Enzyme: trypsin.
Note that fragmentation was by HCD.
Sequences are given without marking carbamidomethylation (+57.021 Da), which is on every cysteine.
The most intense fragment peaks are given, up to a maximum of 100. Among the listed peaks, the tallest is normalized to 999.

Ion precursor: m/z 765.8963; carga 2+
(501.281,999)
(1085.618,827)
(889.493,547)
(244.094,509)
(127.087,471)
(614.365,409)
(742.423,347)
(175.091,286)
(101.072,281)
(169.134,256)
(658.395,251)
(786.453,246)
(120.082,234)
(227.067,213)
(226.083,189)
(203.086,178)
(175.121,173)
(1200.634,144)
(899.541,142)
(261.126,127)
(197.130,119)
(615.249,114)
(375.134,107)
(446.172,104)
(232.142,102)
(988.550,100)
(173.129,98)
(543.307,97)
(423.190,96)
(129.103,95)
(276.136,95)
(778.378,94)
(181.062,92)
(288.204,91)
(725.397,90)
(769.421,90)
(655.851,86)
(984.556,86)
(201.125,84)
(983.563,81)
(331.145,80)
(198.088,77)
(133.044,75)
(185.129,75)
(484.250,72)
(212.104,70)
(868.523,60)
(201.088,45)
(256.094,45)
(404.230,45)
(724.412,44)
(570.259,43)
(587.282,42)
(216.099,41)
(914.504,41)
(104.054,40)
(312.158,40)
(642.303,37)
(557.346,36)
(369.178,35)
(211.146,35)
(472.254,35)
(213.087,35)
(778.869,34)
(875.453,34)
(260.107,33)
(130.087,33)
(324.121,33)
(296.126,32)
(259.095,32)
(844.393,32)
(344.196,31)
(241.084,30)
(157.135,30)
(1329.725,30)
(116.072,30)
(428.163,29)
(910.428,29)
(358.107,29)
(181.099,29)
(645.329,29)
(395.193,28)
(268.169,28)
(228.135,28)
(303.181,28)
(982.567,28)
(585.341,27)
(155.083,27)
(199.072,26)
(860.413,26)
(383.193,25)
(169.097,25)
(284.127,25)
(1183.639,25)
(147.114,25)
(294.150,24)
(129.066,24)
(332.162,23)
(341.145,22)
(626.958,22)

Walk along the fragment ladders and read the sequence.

The precursor's neutral mass is 1529.778 Da, given m/z 765.8963 and charge 2+.

The y series goes from the C-terminus, and its starting value is water plus a proton (19.018):
y1 175.121: +156.103 = R
y2 232.142: +57.021 = G
y3 303.181: +71.039 = A
y4 404.230: +101.049 = T
y5 501.281: +97.051 = P
y6 614.365: +113.084 = L/I
y7 742.423: +128.058 = Q
y8 889.493: +147.070 = F
y9 988.550: +99.057 = V
y10 1085.618: +97.068 = P
y11 1200.634: +115.016 = D
Gap between the last y ion and the whole peptide (MH+): 330.15 = a stretch of undetermined residues

Start at 1.007 (a proton) and follow the b series from the N-terminus:
b2 203.086: +202.079 = possibly A + M, or D + S, or T + T (order not shown)
b3 331.145: +128.059 = Q
b4 446.172: +115.027 = D
b6 642.303: +196.131 = possibly P + V (order not shown)

Result: <gap 202.079>QDPVFQLPTAGR, incomplete where a mass is shown. Read L as L or I.

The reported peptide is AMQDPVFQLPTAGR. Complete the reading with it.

The gap of 202.079 is AM, calculated 202.078.
Calculated mass 1529.766 Da; observed 1529.778 Da.

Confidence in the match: firm
Peaks accounted for: y1 175.121, y2 232.142, y3 303.181, y4 404.230, y5 501.281, y6 614.365, y7 742.423, y8 889.493, y9 988.550, y10 1085.618, y10++ 543.307, y11 1200.634, b2 203.086, b3 331.145, b4 446.172, b6 642.303, y5-NH3 484.250, y7-H2O 724.412, y7-NH3 725.397, y12-H2O++ 655.851, b4-H2O 428.163, a2 175.091, int(AG) 129.066, int(PV-CO) 169.134, int(PV) 197.130, int(LP) 211.146, int(DP) 213.087, int(QD-CO) 216.099, int(QD) 244.094, int(MQ) 260.107, int(FQ) 276.136, int(DPV) 312.158, int(QDP) 341.145, int(PVF) 344.196, int(MQD) 375.134, int(PVFQL) 585.341, imm(Q) 101.072, imm(M) 104.054, imm(F) 120.082